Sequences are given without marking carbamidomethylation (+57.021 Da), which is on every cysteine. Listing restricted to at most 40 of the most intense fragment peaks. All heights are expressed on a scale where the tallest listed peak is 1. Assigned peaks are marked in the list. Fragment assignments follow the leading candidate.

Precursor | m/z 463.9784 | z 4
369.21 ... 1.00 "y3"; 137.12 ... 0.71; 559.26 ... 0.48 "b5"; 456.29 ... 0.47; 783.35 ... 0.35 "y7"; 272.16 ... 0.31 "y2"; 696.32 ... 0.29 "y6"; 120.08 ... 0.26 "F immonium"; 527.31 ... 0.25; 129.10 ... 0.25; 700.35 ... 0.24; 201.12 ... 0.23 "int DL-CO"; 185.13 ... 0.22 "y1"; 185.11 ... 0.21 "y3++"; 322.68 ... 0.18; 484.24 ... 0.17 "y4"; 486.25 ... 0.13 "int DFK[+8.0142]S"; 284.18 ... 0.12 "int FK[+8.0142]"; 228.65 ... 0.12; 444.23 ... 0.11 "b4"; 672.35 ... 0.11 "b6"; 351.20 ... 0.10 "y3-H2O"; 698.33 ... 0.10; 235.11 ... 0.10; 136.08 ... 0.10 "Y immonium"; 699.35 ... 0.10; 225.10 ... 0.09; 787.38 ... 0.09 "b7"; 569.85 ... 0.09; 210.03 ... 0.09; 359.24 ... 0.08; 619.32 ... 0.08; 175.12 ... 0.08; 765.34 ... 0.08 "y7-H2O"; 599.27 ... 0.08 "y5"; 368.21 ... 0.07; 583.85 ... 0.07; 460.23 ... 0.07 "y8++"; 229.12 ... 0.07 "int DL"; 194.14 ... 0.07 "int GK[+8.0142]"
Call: SGK[+8.0142]YDLDFK[+8.0142]SPDDPSR[+10.0083]
Chance of being right: 99%
Chemical formula: C61[13C]18H119N13[15N]8O29; Precursor mass error: -0.2 ppm; Matched intensity: 60%; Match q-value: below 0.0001; Measured neutral mass: 1851.884 Da; Residues the ladder does not order: S1-Y4

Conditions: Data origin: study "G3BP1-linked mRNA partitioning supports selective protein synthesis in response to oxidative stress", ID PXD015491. Sample from Homo sapiens. Sample details: strain: PC-3; material: cells; extract: streptavidin pull-down of APEX-biotinylated proteins; silac mix: light empty-vector APEX control and heavy APEX-G3BP1. The protease here was trypsin. Data were collected with HCD fragmentation on Orbitrap Fusion Lumos.